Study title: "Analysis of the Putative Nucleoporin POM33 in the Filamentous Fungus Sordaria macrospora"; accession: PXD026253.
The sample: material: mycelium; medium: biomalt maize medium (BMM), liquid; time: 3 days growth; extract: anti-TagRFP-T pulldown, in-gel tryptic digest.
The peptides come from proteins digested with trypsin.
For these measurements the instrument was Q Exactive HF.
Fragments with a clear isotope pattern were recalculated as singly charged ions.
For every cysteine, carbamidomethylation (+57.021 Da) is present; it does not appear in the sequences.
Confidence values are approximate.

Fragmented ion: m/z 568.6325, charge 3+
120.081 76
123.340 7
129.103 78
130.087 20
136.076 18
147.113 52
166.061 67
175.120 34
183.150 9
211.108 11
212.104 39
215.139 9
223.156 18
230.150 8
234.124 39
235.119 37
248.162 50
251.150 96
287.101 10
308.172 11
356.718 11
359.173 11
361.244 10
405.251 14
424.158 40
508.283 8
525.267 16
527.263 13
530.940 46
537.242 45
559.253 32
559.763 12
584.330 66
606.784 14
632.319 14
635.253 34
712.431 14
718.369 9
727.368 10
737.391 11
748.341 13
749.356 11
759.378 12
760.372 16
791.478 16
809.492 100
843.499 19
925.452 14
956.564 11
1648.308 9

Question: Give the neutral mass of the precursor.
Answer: It is 1702.876 Da, since (m/z − 1.00728) × 3 gives that value.

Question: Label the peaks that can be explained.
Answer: y_1 = 147.113 | y_2 = 248.162 | y_3 = 361.244 | y_6 = 712.431 | y_6++ = 356.718 | y_7 = 809.492 | y_7++ = 405.251 | y_8 = 956.564 | y_10++ = 584.330 | y_13++ = 727.368 | y_14+++ = 530.940 | b_2 = 251.150 | b_3 = 308.172 | b_5 = 537.242 | b_7 = 748.341 | y_1-H2O = 129.103 | y_1-NH3 = 130.087 | y_2-H2O = 230.150 | y_7-H2O = 791.478 | y_13-H2O++ = 718.369 | b_11-H2O++ = 606.784 | a_2 = 223.156 | internal PN = 212.104 | internal TI = 215.139 | internal PH = 235.119 | internal GND = 287.101 | internal PNF = 359.173 | internal HGND = 424.158 | imm(F) = 120.081

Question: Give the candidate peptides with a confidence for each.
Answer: IHGNDPNFPHTIITK, confident